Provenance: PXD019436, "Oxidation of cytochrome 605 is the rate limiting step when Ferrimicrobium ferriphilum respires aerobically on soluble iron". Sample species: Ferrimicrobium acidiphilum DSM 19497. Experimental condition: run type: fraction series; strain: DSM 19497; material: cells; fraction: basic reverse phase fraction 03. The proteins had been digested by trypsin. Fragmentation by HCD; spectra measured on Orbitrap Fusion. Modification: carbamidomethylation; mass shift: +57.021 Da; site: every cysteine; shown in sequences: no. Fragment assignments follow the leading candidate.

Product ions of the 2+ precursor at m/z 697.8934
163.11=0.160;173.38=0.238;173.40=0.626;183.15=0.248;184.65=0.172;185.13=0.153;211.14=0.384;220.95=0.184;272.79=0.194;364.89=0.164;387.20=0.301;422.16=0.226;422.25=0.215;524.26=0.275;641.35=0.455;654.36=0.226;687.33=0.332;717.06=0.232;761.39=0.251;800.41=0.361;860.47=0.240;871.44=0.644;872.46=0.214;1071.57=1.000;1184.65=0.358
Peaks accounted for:
  183.15 a2
  185.13 internal LA
  211.14 b2
  387.20 y3
  524.26 y4
  641.35 y11^2
  687.33 y5
  800.41 y6
  871.44 y7
  1071.57 y9
  1184.65 y10
Shortlist:
  LPISLALYHPDR - 99%
Modifications: none | Elemental formula: C65H103N17O17 | Calculated monoisotopic mass: 1393.7718 Da | Precursor mass error: +0.3 ppm | Matched intensity: 57% | Bonds covered: 8 of 11 | Order not shown by the fragments: S4-L5, P10-R12